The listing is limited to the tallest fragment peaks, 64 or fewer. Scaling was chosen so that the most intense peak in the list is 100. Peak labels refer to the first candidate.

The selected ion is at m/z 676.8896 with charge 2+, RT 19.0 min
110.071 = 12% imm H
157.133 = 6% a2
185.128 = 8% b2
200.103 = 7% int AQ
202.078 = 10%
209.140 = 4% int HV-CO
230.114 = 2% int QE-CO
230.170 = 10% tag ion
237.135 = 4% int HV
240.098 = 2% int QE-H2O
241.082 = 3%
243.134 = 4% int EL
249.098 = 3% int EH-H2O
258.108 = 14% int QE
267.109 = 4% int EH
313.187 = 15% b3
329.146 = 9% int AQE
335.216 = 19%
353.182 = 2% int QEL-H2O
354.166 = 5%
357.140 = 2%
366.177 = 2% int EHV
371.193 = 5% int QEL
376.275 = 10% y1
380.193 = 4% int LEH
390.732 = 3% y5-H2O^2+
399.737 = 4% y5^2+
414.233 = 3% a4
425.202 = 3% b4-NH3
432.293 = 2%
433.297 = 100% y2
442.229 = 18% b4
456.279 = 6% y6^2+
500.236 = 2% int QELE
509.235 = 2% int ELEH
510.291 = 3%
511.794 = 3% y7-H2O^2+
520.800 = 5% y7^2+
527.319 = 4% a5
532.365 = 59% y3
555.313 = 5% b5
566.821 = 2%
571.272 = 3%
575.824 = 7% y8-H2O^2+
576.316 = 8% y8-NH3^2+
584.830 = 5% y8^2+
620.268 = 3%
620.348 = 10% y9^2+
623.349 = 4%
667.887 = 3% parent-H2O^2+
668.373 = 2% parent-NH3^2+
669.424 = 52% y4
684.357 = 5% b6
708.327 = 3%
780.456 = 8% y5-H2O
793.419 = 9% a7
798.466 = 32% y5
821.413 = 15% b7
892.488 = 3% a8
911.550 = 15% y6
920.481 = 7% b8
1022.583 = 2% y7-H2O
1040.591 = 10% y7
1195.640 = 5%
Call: LAQELEHVGK(tmt) (prob. 99%)
Modifications: a TMT 6/10/11-plex tag on K10; Elemental formula: C57[13C]4H102N15[15N]O18; Calculated monoisotopic mass: 1351.7663 Da; Precursor error: -1.2 ppm; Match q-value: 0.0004; Measured neutral mass: 1351.765 Da

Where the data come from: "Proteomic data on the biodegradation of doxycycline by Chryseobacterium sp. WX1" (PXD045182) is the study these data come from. Source organism: Chryseobacterium sp. P567. The sample: strain: WX1; material: cells; time: 24 h; medium: doxycycline degradation medium. Digestion of the proteins employed trypsin. Data were collected with HCD fragmentation on Orbitrap Exploris 480.